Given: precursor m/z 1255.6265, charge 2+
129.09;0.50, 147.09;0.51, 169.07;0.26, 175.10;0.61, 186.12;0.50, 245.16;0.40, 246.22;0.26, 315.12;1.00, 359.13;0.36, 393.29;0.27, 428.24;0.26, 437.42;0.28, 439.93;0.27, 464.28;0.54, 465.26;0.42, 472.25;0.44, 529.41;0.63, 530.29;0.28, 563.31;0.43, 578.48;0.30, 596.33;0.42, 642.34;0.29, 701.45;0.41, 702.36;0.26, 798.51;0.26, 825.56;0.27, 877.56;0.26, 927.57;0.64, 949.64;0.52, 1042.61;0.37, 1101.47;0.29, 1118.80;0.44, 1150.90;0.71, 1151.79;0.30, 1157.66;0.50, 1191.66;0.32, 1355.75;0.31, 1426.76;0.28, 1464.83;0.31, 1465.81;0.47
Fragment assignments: b3 at 315.12, y9 at 927.57, y1 at 175.10, y4 at 464.28, y18(2+) at 949.64, y11 at 1157.66, b2 at 186.12, y5 at 563.31, b6-NH3 at 596.33, y10 at 1042.61, y13 at 1355.75, y14 at 1426.76, y3 at 393.29, b4 at 428.24, b2-NH3 at 169.07, y2 at 246.22
Candidate: ANEIGQPM[+15.9949]NIAVVDDGGHLVAFAR, 99%
Modifications: oxidation on M8; Monoisotopic mass: 2509.2384 Da; Precursor error: +0.0 ppm; Backbone bonds with an ion: 14 of 23; Protein match: Protein glcG (MSMEI_1507, I7F8U3); Location: 20-43; Taxon: Mycolicibacterium smegmatis; Neutral mass: 2509.238 Da; Residues whose order the peaks leave open: A1-N2, G5-Q6, P7-I10, G16-L19

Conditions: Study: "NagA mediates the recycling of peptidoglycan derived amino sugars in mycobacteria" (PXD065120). Taxon: Mycolicibacterium smegmatis. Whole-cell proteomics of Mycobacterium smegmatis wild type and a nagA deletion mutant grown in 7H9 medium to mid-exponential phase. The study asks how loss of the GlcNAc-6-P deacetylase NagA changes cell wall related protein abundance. The sample: material: whole cells; medium: Middlebrook 7H9; time: mid-exponential phase (OD600 0.8); genotype: nagA deletion mutant. The peptides result from digestion with trypsin. Instrument | Orbitrap Fusion. MS2 resolution: low (0.5 m/z tolerance).